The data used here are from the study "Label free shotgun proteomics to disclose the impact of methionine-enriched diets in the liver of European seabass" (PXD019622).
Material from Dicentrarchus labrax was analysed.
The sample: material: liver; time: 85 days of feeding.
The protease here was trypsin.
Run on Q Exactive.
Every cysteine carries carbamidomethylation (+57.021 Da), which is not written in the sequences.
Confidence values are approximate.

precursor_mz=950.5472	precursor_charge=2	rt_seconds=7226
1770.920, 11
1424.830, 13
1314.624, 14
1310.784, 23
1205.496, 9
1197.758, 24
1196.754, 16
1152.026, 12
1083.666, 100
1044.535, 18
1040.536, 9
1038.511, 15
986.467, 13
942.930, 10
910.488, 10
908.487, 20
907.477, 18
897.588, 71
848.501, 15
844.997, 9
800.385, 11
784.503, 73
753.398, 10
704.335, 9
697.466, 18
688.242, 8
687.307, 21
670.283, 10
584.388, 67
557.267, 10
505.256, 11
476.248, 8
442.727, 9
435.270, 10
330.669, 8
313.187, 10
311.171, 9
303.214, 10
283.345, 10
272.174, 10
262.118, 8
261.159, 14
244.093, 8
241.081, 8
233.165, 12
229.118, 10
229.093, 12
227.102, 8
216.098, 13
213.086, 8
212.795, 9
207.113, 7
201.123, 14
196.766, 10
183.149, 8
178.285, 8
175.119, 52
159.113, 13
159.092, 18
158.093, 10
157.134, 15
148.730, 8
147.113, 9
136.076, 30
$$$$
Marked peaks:
mz,ion
175.119,y1 +R
303.214,y2 +K
584.388,y5 +PAI
697.466,y6 +L
784.503,y7 +S
897.588,y8 +I
1083.666,y9 +W
1196.754,y10 +L
1310.784,y11 +N
1424.830,y12 +N
261.159,b2 +IF
476.248,b4 +NT
704.335,b6 +NN
158.093,y1-NH3
687.307,b6-NH3
800.385,b7-NH3
986.467,b8-NH3
233.165,a2
201.123,IS internal
216.098,NT internal
229.093,NN internal
262.118,FN internal
159.092,W immonium
Hits:
1. IFNTNNLWISLPAIKR (0.99)
Modified residues: none
Calculated monoisotopic mass: 1899.0731 Da
Backbone bonds with an ion: 11 of 15
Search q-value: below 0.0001
Source protein: UTP--glucose-1-phosphate uridylyltransferase (LOC127355046, A0A8C4E224)
Organism: Dicentrarchus labrax
Stretches of unproven order: I1-F2, N3-T4, P12-I14